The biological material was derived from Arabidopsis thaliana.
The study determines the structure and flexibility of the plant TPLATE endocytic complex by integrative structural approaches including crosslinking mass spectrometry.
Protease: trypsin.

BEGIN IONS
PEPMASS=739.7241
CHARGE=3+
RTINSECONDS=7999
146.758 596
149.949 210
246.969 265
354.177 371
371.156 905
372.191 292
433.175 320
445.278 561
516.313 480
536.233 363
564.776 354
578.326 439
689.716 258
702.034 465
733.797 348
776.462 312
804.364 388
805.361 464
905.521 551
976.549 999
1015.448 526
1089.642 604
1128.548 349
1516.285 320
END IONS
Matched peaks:
  445.278 y4
  516.313 y5
  776.462 y7
  905.521 y8
  976.549 y9
  1089.642 y10
  372.191 b3
  804.364 b7
  1015.448 b9
  1128.548 b10
  354.177 b3-18
  433.175 int PYGD
Hits:
* (+57.02)-ISNPYGDPNILAEFIAGQLK | outside chance
Neutral mass: 2216.150 Da